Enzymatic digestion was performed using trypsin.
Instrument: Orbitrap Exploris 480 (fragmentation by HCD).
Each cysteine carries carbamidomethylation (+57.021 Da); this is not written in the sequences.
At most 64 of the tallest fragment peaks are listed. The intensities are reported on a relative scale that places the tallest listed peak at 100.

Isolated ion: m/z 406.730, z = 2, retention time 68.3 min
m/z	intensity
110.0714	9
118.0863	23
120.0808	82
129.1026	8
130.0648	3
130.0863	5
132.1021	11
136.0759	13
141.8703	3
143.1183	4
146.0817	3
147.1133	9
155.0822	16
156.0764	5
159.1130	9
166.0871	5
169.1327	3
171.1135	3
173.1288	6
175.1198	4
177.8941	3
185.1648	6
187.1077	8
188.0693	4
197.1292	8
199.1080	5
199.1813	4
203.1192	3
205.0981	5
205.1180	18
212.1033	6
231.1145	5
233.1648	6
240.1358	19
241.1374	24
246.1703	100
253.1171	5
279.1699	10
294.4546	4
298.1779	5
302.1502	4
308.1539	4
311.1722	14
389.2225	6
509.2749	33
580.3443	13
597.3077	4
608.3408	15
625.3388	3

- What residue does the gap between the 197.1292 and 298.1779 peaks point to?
  Spacing 101.0487 -> threonine (T), residue mass 101.0477.

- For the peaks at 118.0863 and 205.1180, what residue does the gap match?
  It works out to 87.0317, which fits serine (S) (residue mass 87.0320).

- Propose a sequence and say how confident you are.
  {"VPTPNVSV": "95%"}

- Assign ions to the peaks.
  y1 = 118.0863, a2 = 169.1327, y2-H2O = 187.1077, b2 = 197.1292, y2 = 205.1180, b3 = 298.1779, b5 = 509.2749, a6 = 580.3443, b6 = 608.3408

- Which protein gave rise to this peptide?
  Glyceraldehyde-3-phosphate dehydrogenase (gapdh, Q5XJ10), residues 233 to 240.

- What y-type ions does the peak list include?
  y1 and y2.

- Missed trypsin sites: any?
  There are none.

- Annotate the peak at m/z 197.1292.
  m/z 197.1292, ion b2, the first 2 residues (VP), charge 1+.